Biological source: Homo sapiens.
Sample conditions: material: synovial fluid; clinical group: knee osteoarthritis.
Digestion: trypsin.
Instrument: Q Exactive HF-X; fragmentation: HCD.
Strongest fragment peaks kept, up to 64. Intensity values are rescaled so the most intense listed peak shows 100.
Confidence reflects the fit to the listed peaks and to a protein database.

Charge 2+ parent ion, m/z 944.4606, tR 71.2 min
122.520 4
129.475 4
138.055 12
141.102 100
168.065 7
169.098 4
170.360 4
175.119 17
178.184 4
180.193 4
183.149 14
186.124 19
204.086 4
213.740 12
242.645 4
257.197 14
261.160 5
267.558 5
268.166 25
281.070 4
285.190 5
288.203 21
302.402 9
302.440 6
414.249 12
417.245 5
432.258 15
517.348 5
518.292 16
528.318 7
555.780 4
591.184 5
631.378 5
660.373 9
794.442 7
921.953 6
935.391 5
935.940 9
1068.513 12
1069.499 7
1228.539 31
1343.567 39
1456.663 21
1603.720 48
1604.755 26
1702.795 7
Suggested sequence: (cam)-KVFLDC(cam)C(cam)NYITELR (likely); K(cam)VFLDC(cam)C(cam)NYITELR (unlikely)
Same sequence; the site is what is uncertain.
Species: Homo sapiens
Assignments (first sequence):
122.520 4 ?
129.475 4 ?
138.055 12 ?
141.102 100 ?
168.065 7 ?
169.098 4 ?
170.360 4 ?
175.119 17 y(1)
178.184 4 ?
180.193 4 ?
183.149 14 ?
186.124 19 b(1)
204.086 4 ?
213.740 12 ?
242.645 4 ?
257.197 14 a(2)
261.160 5 internal-FL
267.558 5 ?
268.166 25 b(2)-NH3
281.070 4 ?
285.190 5 b(2)
288.203 21 y(2)
302.402 9 ?
302.440 6 ?
414.249 12 b(3)-H2O
417.245 5 y(3)
432.258 15 b(3)
517.348 5 ?
518.292 16 y(4)
528.318 7 b(4)-NH3
555.780 4 ?
591.184 5 ?
631.378 5 y(5)
660.373 9 b(5)
794.442 7 y(6)
921.953 6 ?
935.391 5 ?
935.940 9 precursor-NH3++
1068.513 12 y(8)
1069.499 7 ?
1228.539 31 y(9)
1343.567 39 y(10)
1456.663 21 y(11)
1603.720 48 y(12)
1604.755 26 ?
1702.795 7 y(13)